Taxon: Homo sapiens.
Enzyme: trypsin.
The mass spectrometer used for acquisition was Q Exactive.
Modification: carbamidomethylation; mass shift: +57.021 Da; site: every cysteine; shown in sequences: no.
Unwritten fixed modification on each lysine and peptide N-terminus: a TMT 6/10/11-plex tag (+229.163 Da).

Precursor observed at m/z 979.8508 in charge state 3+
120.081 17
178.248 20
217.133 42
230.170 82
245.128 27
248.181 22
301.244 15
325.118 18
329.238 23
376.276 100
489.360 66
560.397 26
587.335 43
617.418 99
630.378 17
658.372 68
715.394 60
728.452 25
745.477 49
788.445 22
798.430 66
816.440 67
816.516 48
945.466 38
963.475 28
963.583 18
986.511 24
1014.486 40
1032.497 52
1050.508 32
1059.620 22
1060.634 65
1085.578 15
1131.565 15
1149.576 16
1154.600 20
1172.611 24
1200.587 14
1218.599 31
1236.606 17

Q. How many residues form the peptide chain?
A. Number of residues: 25.

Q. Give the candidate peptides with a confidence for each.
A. VSNGAGTM[Oxidation]SVSLVADENPFAQGALK [confident]

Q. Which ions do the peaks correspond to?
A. 120.08 immonium F; 217.13 int. PF-28; 230.17 whole tag; 245.13 int. PF; 301.24 a1; 329.24 b1; 376.28 y1; 489.36 y2; 560.40 y3; 587.34 b4; 617.42 y4; 630.38 a5; 658.37 b5; 715.39 b6; 728.45 y5-17; 745.48 y5; 788.45 a7; 798.43 b7-18; 816.44 b7; 816.52 y6; 945.47 b8-18; 963.48 b8; 963.58 y7; 986.51 b9-64; 1032.50 b9-18; 1050.51 b9; 1060.63 y8; 1085.58 b10-64; 1131.57 b10-18; 1149.58 b10; 1172.61 b11-64; 1218.60 b11-18; 1236.61 b11